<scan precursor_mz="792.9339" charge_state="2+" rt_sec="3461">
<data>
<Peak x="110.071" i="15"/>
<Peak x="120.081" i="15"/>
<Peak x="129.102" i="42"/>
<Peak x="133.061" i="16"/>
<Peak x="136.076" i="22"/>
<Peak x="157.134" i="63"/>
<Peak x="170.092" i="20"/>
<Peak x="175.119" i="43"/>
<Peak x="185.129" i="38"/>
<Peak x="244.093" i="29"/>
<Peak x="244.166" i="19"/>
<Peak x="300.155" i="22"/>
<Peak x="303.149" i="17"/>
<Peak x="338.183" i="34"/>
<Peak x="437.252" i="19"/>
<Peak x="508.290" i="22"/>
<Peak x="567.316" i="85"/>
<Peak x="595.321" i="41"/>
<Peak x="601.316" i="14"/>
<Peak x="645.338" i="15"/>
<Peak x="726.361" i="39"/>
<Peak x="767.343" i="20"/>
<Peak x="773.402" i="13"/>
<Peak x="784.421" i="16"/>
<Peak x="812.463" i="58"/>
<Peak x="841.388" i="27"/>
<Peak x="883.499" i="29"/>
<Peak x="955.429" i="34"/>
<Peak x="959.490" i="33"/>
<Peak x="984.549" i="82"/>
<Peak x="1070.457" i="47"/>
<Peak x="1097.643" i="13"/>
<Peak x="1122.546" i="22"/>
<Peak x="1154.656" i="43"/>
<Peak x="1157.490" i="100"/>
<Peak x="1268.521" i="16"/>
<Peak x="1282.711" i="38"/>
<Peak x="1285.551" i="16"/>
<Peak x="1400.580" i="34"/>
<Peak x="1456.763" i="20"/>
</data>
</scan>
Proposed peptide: KC[Propionamide]QGITAPIEAQVR 99%
Modified residues: propionamide on C2
Calculated monoisotopic mass: 1583.8454 Da
Backbone bonds with an ion: 8 of 13
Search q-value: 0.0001
Observed mass: 1583.853 Da
Order not shown by the fragments: P8-V13
What each peak is: 175.12 (y1) | 303.15 (b2) | 601.32 (b5) | 773.40 (b7) | 784.42 (precursor-NH3 2+) | 812.46 (y7) | 883.50 (y8) | 984.55 (y9) | 1097.64 (y10) | 1154.66 (y11) | 1282.71 (y12) | 1456.76 (y13)

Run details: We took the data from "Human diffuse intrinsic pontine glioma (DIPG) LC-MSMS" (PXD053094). The specimen is from Homo sapiens. The sample: material: anti-Flag immunoprecipitate from whole-cell lysate; extract: Flag affinity pull-down, SDS-PAGE gel bands. Digest: trypsin. Fragmentation: HCD; instrument: Q Exactive HF.